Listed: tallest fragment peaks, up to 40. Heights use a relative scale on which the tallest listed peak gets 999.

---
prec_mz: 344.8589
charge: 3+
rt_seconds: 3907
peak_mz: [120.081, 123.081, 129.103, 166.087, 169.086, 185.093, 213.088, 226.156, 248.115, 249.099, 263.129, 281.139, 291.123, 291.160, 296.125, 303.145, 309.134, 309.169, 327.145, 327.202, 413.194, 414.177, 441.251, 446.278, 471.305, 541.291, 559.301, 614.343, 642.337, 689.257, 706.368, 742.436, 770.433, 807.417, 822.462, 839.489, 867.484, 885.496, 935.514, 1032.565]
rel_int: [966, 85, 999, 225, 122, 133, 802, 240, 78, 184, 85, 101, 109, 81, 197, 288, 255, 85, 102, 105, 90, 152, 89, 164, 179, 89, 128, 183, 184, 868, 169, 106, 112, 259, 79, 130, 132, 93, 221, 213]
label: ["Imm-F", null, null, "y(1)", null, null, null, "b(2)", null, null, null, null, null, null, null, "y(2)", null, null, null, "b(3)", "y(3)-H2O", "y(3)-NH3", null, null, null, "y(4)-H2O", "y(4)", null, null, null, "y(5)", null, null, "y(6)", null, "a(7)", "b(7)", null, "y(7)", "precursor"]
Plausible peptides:
  PKTFKQHF, 0.99
Modified residues: none; Formula: C50H73N13O11; Calculated mass: 1031.5553 Da; Mass error: -0.4 ppm; Matched intensity: 38%; Source protein: Zinc finger protein 706 (ZNF706, Q9Y5V0); Position in protein: 51-58; Neutral mass: 1031.555 Da; Residues the ladder does not order: K5-Q6

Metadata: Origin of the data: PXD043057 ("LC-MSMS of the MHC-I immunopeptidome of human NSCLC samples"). This sample is of Homo sapiens origin. The sample: material: lung tumor tissue; clinical group: non-small cell lung carcinoma; extract: MHC class I immunoprecipitation (W6/32), eluted peptides. The peptides were not produced by a protease digestion step. Analysis was carried out on orbitrap.